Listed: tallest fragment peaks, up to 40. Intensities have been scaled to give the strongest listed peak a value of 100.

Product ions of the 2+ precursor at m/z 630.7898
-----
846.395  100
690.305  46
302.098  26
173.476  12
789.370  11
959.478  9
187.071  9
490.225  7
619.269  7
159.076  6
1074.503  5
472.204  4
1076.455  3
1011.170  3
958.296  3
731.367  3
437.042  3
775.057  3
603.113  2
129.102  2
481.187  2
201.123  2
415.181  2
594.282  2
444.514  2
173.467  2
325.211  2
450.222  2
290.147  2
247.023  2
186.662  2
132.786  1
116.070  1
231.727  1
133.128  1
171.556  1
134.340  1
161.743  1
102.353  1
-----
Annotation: 290.15 -> y2+; 490.23 -> y4+; 619.27 -> y5+; 690.31 -> y6+; 789.37 -> y7+; 846.40 -> y8+; 959.48 -> y9+; 1074.50 -> y10+; 187.07 -> b2+; 302.10 -> b3+; 415.18 -> b4+; 472.20 -> b5+; 159.08 -> a2+
Proposed peptide: DADIGVAEAERD [0.99]
Molecular formula: C50H81N15O23 | Monoisotopic mass: 1259.5630 Da | Intensity explained: 79% | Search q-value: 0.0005 | Protein match: Flotillin-2 (FLOT2, Q14254) | Organism: Homo sapiens | Residues the ladder does not order: D1-A2, A9-E10, R11-D12

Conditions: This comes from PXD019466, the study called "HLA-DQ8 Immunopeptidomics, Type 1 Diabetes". The origin of the sample is Homo sapiens. Experimental condition: material: B lymphoblastoid cells (EBV-transformed), HLA-DQ8 immunopurified peptides; extract: anti-HLA-DQ immunoaffinity, acid elution. Peptides analyzed as is, no protease digest. Acquired on Orbitrap Fusion.